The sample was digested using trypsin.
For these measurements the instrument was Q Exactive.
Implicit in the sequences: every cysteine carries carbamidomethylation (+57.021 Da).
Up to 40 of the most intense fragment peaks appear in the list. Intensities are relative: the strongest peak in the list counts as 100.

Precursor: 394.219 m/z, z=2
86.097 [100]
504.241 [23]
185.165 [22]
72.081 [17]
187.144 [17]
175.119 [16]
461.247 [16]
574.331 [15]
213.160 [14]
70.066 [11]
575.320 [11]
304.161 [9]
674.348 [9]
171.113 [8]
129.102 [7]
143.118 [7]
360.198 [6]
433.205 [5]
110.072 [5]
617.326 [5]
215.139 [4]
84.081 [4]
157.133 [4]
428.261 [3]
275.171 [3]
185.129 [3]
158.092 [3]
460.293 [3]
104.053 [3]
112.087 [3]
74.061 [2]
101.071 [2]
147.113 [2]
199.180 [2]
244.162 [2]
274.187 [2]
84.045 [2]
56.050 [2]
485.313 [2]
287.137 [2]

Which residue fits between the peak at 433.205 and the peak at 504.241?
The difference is 71.036, which corresponds to alanine (A), residue mass 71.037.

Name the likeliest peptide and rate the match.
LGIAEER - almost certain, 99%

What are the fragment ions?
84.045 [immonium E-H2O]; 86.097 [immonium L/I]; 112.087 [immonium R-NH3]; 143.118 [a2]; 157.133 [int IA-CO]; 158.092 [y1-NH3]; 171.113 [b2]; 175.119 [y1]; 185.129 [int IA]; 287.137 [y2-NH3]; 304.161 [y2]; 433.205 [y3]; 504.241 [y4]; 617.326 [y5]; 674.348 [y6]

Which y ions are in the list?
y1, y2, y3, y4, y5 and y6.

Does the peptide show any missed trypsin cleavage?
No site was missed.

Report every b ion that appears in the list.
b2.